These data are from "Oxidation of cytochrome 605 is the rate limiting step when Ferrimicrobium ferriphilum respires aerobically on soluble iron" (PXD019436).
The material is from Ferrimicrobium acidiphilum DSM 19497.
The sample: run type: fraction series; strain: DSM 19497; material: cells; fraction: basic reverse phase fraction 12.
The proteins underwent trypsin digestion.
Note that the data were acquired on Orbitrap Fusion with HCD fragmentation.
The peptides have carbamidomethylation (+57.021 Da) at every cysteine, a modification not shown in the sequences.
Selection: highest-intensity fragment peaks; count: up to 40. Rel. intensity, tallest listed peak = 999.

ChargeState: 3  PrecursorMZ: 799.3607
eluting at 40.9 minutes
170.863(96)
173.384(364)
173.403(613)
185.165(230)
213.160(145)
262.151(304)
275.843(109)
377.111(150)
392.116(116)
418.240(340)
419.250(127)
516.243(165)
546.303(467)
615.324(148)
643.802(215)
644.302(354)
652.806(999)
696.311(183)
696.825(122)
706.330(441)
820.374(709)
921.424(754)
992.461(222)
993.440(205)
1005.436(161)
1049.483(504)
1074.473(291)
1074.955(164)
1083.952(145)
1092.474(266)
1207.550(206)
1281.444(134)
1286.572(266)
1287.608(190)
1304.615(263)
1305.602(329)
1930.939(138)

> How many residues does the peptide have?
Its length is 24 residues.

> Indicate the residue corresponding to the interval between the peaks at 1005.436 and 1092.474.
Spacing 87.038 -> serine (S), residue mass 87.032.

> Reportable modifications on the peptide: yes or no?
Yes, as follows: deamidation on N3.

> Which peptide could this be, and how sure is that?
1) LVN[+0.9840]GVMTCESPGTGATNCGAGVSR | 90%

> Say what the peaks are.
262.15 y2 | 418.24 y4 | 546.30 y6 | 706.33 y7 | 820.37 y8 | 921.42 y9 | 992.46 y10 | 1049.48 y11 | 1207.55 y13 | 1304.62 y14 | 652.81 y14^2 | 696.31 y15^2 | 213.16 b2 | 615.32 b6 | 1005.44 b9 | 1092.47 b10 | 516.24 y11-H2O^2 | 643.80 y14-H2O^2 | 644.30 y14-NH3^2 | 1083.95 y22-NH3^2 | 1074.47 b10-H2O | 185.17 a2 | 377.11 internal-CES